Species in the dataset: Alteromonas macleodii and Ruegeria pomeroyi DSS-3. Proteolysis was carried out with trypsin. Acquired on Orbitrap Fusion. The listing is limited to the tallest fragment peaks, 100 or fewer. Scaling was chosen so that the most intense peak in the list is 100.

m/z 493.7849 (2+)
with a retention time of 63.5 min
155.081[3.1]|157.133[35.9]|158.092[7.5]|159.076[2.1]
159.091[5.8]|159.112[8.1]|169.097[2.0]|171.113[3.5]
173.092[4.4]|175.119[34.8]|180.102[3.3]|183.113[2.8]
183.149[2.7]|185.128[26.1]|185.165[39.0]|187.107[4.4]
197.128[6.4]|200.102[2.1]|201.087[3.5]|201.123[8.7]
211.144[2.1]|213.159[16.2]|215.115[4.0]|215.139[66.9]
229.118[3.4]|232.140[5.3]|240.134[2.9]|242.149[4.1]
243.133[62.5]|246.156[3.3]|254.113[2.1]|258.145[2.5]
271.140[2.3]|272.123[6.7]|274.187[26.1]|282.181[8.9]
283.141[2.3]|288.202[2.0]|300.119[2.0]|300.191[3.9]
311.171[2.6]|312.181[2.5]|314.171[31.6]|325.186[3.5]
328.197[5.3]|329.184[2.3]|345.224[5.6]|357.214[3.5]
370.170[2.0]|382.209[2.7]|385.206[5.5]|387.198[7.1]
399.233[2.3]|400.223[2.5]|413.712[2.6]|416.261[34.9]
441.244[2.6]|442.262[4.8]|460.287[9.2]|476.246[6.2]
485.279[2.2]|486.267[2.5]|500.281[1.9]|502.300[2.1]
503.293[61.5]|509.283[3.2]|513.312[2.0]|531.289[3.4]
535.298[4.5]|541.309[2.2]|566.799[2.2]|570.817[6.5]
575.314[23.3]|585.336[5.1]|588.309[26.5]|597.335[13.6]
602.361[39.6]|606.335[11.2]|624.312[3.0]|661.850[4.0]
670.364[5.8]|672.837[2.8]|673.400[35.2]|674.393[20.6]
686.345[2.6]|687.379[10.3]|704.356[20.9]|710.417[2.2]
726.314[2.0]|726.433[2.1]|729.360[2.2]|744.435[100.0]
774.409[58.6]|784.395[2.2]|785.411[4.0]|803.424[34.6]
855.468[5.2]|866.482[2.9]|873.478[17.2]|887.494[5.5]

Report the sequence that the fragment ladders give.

The 2+ precursor ion, m/z 493.7849, has neutral mass 985.555 Da.

y series, read from the C-terminus, starting from water plus a proton (19.018):
y1 175.119: +156.101 = R
y2 232.140: +57.021 = G
y3 345.224: +113.084 = L/I
y4 416.261: +71.037 = A
y5 503.293: +87.032 = S
y6 602.361: +99.068 = V
y7 673.400: +71.039 = A
y8 744.435: +71.035 = A
y9 873.478: +129.043 = E
Gap from the last y ion to MH+: 113.08 = L/I

b ladder, read from the N-terminal end, beginning with a proton (1.007):
b2 243.133: +242.126 = tentatively E + L/I, or K + N, order unknown
b3 314.171: +71.038 = A
b4 385.206: +71.035 = A

For the matched peptide, LEAAVSALGR, the calculated mass is 985.556 Da. The masses do not tell L from I, so that choice is not read from the ladders.

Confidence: 99%
Marked peaks: int. AL-CO = 157.133; y1-NH3 = 158.092; int. SA = 159.076; int. VS-CO = 159.112; int. VS-H2O = 169.097; int. AV = 171.113; int. EA-CO = 173.092; y1 = 175.119; int. AL = 185.128; int. VS = 187.107; int. EA = 201.087; y2-NH3 = 215.115; a2 = 215.139; y2 = 232.140; int. AVS-H2O = 240.134; int. AAV = 242.149; b2 = 243.133; int. EAA-H2O = 254.113; int. AVS = 258.145; int. EAA = 272.123; b3 = 314.171; y3-NH3 = 328.197; int. AAVS = 329.184; y3 = 345.224; a4 = 357.214; b4 = 385.206; y4-NH3 = 399.233; y4 = 416.261; y5-NH3 = 486.267; y5 = 503.293; y6-NH3 = 585.336; y6 = 602.361; y7 = 673.400; y8 = 744.435; y9-H2O = 855.468; y9 = 873.478
Probable second peptide in the scan: VLSVGDGIAR/2 at m/z 493.78, with b2 = 213.159; y2 = 246.156; b3 = 300.191; y5 = 531.289; y6 = 588.309; y7 = 687.379; y8 = 774.409; y9 = 887.494